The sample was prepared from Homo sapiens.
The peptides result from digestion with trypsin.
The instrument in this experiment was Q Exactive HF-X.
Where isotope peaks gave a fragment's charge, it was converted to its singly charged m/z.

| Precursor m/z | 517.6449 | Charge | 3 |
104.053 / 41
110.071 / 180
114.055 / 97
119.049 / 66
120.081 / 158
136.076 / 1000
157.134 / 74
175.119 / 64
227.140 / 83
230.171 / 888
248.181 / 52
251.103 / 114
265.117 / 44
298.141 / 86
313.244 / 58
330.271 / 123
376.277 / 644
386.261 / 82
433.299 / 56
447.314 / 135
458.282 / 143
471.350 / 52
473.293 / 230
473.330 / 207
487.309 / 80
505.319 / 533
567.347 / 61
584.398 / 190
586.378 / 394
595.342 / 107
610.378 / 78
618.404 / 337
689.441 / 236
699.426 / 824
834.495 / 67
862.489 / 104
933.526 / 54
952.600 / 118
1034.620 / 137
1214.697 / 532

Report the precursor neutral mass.
Using (m/z − 1.00728) × 3, the mass is 1549.913 Da.

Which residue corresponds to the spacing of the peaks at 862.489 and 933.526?
Observed difference: 71.037. Matching residue: alanine (A). Residue mass: 71.037.

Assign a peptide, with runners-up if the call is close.
- (ac)-ALK(tmt)DYALEK(tmt) - 99%

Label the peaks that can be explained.
114.055  b(1)
136.076  Imm-Y
227.140  b(2)
230.171  cleaved tag
376.277  y(1)
471.350  int LK(tmt)
473.293  int K(tmt)D
487.309  y(2)-H2O
505.319  y(2)
584.398  b(3)
586.378  int LK(tmt)D
618.404  y(3)
689.441  y(4)
699.426  b(4)
834.495  y(5)-H2O
862.489  b(5)
933.526  b(6)

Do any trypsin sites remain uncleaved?
Yes; the enzyme missed 1, after K3.

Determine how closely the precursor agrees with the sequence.
Against the calculated m/z of 517.6447, the error is +0.5 ppm.

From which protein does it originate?
DNA replication licensing factor MCM7 (MCM7, P33993), residues 2 to 10.